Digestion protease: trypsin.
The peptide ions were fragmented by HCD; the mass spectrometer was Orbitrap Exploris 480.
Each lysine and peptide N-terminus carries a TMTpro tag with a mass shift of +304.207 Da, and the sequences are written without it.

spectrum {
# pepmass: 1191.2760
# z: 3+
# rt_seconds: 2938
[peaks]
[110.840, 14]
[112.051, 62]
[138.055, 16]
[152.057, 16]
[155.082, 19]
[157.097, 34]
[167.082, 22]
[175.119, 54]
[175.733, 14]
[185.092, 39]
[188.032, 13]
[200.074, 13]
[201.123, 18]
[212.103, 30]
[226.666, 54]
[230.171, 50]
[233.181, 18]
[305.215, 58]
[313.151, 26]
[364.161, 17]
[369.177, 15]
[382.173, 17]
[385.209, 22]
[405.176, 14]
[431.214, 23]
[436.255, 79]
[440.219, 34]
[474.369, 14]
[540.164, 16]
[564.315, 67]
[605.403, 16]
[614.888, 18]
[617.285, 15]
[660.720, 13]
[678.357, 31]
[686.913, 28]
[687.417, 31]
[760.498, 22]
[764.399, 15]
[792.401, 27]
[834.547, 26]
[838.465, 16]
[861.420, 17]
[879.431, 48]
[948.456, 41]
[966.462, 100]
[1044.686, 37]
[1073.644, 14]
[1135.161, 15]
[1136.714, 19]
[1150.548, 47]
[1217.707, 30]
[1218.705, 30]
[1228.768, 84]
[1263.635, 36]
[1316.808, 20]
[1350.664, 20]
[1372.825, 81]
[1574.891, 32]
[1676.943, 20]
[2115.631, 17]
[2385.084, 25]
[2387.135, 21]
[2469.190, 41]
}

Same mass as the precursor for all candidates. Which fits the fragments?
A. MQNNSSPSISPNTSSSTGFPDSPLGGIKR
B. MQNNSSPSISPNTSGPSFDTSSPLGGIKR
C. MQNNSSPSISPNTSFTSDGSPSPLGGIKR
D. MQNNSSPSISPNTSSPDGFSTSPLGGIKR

Best fit: C
Series b and y, matched ions: 12 for A, 12 for B, 18 for C and 12 for D.

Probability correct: 99%
Fragment annotation: 966.462 is b6, 1228.768 is y9, 1372.825 is y11, 436.255 is b1, 564.315 is b2, 305.215 is cleaved tag, 175.119 is y1, 879.431 is b5, 1150.548 is b8, 948.456 is b6-18, 185.092 is int. SP, 1044.686 is y7, 1263.635 is b9, 157.097 is int. SP-28, 1574.891 is y13, 678.357 is b3, 687.417 is y11(2+)+i, 212.103 is int. PN, 686.913 is y11(2+), 792.401 is b4, 313.151 is int. PNT, 834.547 is y5, 385.209 is int. SPSI, 167.082 is int. SP-18, 760.498 is y4-17, 1350.664 is b10, 201.123 is int. SI, 614.888 is y9(2+), 861.420 is b5-18, 838.465 is y14(2+), 369.177 is int. SPSP